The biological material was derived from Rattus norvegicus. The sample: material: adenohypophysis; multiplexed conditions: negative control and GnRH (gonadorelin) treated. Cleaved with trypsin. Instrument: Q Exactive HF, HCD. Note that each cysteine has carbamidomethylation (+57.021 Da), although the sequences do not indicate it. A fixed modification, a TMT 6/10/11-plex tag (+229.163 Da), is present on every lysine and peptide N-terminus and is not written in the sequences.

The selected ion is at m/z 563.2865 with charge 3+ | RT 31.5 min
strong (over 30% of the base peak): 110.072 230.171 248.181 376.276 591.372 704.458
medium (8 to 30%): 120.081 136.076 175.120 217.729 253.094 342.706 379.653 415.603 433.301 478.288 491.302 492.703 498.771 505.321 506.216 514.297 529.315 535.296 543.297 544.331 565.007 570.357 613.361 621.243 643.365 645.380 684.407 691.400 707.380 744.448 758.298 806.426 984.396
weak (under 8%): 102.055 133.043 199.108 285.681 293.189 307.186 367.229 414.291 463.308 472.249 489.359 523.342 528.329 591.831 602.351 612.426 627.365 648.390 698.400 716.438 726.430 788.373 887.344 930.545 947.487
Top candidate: TFILPEHDGNCR
Chance of being right: 0.99
PTMs: only the fixed ones
Molecular formula: C70[13C]4H115N20[15N]O22S
Calculated mass: 1686.8351 Da
Matched intensity: 41%
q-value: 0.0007
Protein: Angiopoietin-1 (Angpt1, O35460)
Organism: Rattus norvegicus
Cleavage: one end was not made by the enzyme
Annotated peaks:
imm. E: 102.055
imm. H: 110.072
imm. F: 120.081
imm. C(cam): 133.043
y1: 175.120
whole tag: 230.171
y6²⁺: 379.653
b2: 478.288
y8²⁺: 492.703
y4: 506.216
b3: 591.372
y5: 621.243
b4: 704.458
y6: 758.298
y7: 887.344
b6: 930.545
y8: 984.396